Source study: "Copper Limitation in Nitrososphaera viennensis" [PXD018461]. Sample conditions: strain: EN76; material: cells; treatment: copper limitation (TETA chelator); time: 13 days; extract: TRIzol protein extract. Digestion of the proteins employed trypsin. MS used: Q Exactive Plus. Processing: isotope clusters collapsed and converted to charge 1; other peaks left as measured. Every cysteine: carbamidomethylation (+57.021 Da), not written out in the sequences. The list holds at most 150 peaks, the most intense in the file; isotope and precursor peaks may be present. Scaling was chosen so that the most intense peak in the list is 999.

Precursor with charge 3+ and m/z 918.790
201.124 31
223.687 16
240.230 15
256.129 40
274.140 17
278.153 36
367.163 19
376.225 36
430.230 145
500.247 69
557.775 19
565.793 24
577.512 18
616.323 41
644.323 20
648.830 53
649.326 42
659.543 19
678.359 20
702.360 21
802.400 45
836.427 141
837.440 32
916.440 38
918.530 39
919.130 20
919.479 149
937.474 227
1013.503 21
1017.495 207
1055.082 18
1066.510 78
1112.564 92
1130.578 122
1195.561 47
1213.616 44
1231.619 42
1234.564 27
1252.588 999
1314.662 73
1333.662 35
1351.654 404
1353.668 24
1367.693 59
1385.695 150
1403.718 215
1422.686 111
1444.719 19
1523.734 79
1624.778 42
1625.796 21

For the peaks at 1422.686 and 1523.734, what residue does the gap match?
Gap: 101.048 | Match: threonine (T) | Residue mass: 101.048

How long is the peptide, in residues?
27 residues.

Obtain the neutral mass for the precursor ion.
2753.348 Da, the result of (m/z minus 1.00728) times 3.

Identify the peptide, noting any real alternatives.
VTSDRSGVNTLTTAVGEETGTNTGKMK [secure]

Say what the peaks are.
y2+: 278.153
y6+: 678.359
y8+: 836.427
y9+: 937.474
y10+: 1066.510
y11+: 1195.561
y12+: 1252.588
y13+: 1351.654
y14+: 1422.686
y15+: 1523.734
y16+: 1624.778
b2+: 201.124
b8+: 802.400
b9+: 916.440
b10+: 1017.495
b11+: 1130.578
b11++: 565.793
b12+: 1231.619
b12++: 616.323
b14+: 1403.718
b14++: 702.360
y12-H2O+: 1234.564
b10-H2O++: 500.247
b11-H2O+: 1112.564
b12-H2O+: 1213.616
b13-H2O+: 1314.662
b14-H2O+: 1385.695
TTA-H2O internal: 256.129
TTA internal: 274.140
NTLT internal: 430.230

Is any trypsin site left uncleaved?
2 skipped, after R5 and K25.

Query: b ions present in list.
b2, b8, b9, b10, b11, b12 and b14.

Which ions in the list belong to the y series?
y2, y6, y8, y9, y10, y11, y12, y13, y14, y15 and y16.

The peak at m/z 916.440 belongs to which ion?
What appears at m/z 916.440 is b9+, namely the first 9 residues (VTSDRSGVN), charge 1+.